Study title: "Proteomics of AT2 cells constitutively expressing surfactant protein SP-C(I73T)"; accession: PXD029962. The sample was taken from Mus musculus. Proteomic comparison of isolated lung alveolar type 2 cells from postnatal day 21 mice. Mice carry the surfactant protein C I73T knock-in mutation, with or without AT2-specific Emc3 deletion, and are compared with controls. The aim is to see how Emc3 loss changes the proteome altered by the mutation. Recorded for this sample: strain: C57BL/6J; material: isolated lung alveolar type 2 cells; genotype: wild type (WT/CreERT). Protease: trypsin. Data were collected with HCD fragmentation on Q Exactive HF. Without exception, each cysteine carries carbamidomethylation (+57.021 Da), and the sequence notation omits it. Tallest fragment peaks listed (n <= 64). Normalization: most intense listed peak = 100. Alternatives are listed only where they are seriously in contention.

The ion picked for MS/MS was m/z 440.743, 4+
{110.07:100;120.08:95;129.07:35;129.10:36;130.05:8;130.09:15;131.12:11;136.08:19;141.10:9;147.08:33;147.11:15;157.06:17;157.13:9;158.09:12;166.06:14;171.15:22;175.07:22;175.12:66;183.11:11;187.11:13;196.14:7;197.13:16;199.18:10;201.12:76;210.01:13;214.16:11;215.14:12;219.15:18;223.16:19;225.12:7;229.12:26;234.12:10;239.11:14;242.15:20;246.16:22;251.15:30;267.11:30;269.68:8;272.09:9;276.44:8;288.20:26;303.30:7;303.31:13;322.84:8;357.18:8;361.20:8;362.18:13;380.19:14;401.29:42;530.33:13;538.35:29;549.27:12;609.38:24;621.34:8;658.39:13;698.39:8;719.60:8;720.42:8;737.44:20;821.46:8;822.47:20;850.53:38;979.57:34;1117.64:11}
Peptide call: SSDLQLHELQAHLLR (confidence 0.99)
PTMs: none
Chemical formula: C76H126N24O24
Calculated mass: 1758.9377 Da
Matched intensity: 40%
Organism: Mus musculus
Observed mass: 1758.943 Da
Stretches of unproven order: D3-H7
Ions assigned:
imm(H): 110.07
y1: 175.12
y3: 401.29
y7: 850.53
y8: 979.57
a2: 147.08
y4: 538.35
y2: 288.20
y5: 609.38
b2: 175.07
y6: 737.44
b2-H2O: 157.06
internal-LHE: 380.19
internal-LHE-H2O: 362.18
y1-NH3: 158.09
b3-H2O: 272.09
internal-DLQ: 357.18
y4++: 269.68
y6-NH3: 720.42